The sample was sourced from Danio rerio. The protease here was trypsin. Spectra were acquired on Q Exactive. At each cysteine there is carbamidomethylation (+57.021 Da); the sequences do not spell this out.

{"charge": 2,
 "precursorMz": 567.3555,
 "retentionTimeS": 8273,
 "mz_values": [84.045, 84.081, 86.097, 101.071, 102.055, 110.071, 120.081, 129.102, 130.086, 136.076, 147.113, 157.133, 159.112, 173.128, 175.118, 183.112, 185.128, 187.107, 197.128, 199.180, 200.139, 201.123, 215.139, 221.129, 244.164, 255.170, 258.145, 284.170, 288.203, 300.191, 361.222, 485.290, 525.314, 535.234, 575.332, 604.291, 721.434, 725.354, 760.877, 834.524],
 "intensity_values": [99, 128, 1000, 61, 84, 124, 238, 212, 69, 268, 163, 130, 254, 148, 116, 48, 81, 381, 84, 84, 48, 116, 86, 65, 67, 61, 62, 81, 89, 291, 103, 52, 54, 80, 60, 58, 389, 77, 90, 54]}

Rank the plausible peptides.
SVLLPVLQHK [0.99]

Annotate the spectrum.
84.045 -> immonium Q-NH3, 84.081 -> immonium K-NH3, 86.097 -> immonium L/I, 101.071 -> immonium Q, 110.071 -> immonium H, 129.102 -> y1-H2O, 130.086 -> y1-NH3, 147.113 -> y1, 159.112 -> a2, 187.107 -> b2, 197.128 -> int. PV, 284.170 -> y2, 300.191 -> b3, 361.222 -> y6++, 525.314 -> y4, 575.332 -> int. PVLQH, 721.434 -> y6, 834.524 -> y7